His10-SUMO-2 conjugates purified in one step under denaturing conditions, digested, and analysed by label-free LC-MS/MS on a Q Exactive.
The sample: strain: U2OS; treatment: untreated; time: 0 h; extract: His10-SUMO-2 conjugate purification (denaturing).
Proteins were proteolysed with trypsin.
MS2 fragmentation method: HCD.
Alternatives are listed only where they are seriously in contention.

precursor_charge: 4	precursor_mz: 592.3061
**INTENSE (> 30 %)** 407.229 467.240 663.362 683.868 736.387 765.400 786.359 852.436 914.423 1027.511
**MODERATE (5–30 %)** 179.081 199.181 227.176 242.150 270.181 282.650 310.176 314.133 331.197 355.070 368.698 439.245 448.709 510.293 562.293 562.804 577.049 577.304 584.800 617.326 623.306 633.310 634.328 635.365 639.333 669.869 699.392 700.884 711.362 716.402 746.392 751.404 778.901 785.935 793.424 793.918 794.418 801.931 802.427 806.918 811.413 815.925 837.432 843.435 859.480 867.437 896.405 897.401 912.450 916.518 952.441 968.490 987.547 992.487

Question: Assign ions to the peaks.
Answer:
  282.650 b4++
  310.176 y2+
  314.133 PES internal
  368.698 y6++
  439.245 a3+
  467.240 b3+
  510.293 y4+
  584.800 b9++
  634.328 b10++
  635.365 a5+
  639.333 y5+
  663.362 b5+
  683.868 b11++
  736.387 y6+
  765.400 b12++
  778.901 y13++
  806.918 b13-H2O++
  815.925 b13++
  837.432 y7+
  843.435 y14-H2O++
  852.436 y14++

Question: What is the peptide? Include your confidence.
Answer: RYFPVFSDRVVYTPESLYK
Chance of being right: 90%

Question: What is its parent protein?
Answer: Schlafen family member 5 (SLFN5, Q08AF3), residues 376 to 394.

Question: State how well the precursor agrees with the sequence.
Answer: From the calculated m/z, 592.3099, an error of -6.5 ppm follows.

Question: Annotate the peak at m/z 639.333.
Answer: m/z: 639.333 | Ion: y5+ | Description: the last 5 residues (ESLYK), charge 1+